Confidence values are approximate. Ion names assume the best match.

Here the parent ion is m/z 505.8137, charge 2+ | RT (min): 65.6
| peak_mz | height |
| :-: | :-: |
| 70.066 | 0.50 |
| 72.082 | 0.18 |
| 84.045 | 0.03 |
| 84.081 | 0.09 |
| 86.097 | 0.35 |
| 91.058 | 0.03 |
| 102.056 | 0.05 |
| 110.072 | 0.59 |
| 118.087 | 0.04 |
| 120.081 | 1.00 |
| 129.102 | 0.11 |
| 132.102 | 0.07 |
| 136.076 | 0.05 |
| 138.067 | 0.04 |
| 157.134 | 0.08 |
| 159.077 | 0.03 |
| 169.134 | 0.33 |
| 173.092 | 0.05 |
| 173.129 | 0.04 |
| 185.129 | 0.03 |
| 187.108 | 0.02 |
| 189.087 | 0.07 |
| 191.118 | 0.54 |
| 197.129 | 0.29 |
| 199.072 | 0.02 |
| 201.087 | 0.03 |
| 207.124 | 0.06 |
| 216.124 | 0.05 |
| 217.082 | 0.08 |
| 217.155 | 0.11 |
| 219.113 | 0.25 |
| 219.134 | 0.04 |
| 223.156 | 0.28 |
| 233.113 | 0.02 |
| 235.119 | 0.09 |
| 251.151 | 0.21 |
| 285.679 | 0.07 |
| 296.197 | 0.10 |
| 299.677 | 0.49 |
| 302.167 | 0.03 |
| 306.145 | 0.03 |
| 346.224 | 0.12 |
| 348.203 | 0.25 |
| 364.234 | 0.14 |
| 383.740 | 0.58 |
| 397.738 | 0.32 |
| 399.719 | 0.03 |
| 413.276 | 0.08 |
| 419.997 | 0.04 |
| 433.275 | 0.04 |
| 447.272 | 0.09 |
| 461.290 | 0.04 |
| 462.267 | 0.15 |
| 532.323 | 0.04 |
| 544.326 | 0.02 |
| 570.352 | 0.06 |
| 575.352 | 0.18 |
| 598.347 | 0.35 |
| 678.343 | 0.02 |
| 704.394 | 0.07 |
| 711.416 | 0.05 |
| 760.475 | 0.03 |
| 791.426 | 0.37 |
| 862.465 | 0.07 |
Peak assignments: y1 (118.087) | y2 (217.155) | y4 (413.276) | y7 (760.475) | b2 (251.151) | b3 (364.234) | b4 (461.290) | b5 (598.347) | b5²⁺ (299.677) | b6²⁺ (348.203) | b7²⁺ (397.738) | b8²⁺ (447.272) | b3-H2O (346.224) | a2 (223.156) | a5 (570.352) | int. PV-CO (169.134) | int. PV (197.129) | int. PH-CO (207.124) | int. PH (235.119) | int. PVV (296.197) | imm P (70.066) | imm V (72.082) | imm L/I (86.097) | imm H (110.072)
Best match: HILPHPVVV
Estimated confidence: high, 99%
PTMs: none
Molecular formula: C49H79N13O10
Calculated mass: 1009.6073 Da
Protein: Nucleolar pre-ribosomal-associated protein 1 (URB1, O60287)
Organism: Homo sapiens
Neutral mass: 1009.613 Da
Order not fixed by the main ion series: H1-I2

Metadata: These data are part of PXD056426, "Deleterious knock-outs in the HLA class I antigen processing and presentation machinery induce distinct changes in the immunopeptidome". The sample derives from Homo sapiens. Sample details: strain: HAP1; material: cultured cells; extract: HLA class I immunopeptides (W6/32 immunoprecipitation). Protease: none. Data were collected with HCD fragmentation on Q Exactive HF.